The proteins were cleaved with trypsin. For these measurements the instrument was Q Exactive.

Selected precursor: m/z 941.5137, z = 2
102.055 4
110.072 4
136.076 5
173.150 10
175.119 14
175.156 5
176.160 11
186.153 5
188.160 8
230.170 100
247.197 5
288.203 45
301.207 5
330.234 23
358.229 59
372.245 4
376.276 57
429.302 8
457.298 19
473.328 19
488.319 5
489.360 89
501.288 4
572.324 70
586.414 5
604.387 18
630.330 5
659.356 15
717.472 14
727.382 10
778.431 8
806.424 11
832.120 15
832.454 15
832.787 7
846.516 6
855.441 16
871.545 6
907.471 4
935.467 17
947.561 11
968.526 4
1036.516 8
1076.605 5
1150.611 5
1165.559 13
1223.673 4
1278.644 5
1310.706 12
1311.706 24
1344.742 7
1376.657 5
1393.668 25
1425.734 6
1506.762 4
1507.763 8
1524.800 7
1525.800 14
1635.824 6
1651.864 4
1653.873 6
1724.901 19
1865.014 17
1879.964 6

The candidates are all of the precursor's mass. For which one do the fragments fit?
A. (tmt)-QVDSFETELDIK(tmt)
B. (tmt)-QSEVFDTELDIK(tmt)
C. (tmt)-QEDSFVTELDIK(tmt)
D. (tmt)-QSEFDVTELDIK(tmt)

Selected: A, (tmt)-QVDSFETELDIK(tmt). Compare the matched b and y ions: 22 for A, 14 for B, 14 for C and 14 for D.

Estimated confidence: very high, 99%
Peak identities:
| m/z | ion |
|---|---|
| 230.170 | intact tag |
| 489.360 | y2 |
| 572.324 | b3 |
| 358.229 | b1 |
| 376.276 | y1 |
| 1393.668 | b10 |
| 330.234 | a1 |
| 457.298 | b2 |
| 604.387 | y3 |
| 935.467 | b6 |
| 659.356 | b4 |
| 717.472 | y4 |
| 1165.559 | b8 |
| 1310.706 | y9 |
| 806.424 | b5 |
| 947.561 | y6 |
| 1507.763 | y11-NH3 |
| 1036.516 | b7 |
| 778.431 | a5 |
| 429.302 | a2 |
| 1524.800 | y11 |
| 846.516 | y5 |
| 1425.734 | y10 |
| 1076.605 | y7 |
| 1278.644 | b9 |
| 1223.673 | y8 |
| 102.055 | imm. E |
| 907.471 | a6 |
| 1506.762 | b11 |